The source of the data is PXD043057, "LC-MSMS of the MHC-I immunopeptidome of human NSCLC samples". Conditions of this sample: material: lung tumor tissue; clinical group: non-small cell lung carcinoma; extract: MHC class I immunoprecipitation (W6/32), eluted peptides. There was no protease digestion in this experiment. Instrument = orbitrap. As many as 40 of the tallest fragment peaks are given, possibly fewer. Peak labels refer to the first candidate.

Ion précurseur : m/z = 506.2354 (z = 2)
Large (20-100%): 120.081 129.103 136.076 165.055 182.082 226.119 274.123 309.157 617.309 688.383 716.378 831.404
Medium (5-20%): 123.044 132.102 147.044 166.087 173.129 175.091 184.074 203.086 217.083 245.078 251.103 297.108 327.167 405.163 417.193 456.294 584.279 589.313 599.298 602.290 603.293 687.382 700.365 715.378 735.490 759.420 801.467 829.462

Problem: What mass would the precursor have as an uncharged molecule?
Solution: Mass (neutral) 1010.456 Da, computed as (m/z − 1.00728) × 2.

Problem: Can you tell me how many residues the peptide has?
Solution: It has 9 residues.

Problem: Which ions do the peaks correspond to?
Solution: [(182.082, "y1 +Y"), (203.086, "b2 +MA"), (274.123, "b3 +A"), (405.163, "b4 +M"), (175.091, "a2"), (309.157, "PQT-H2O internal"), (327.167, "PQT internal"), (136.076, "imm. Y")]

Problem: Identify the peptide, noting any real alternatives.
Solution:
  MAAMPQTVY (98%)

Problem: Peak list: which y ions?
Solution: y1.

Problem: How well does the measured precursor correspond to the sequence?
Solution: Theoretical m/z = 506.2355, thus error = -0.3 ppm.

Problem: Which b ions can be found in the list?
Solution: b2, b3 and b4.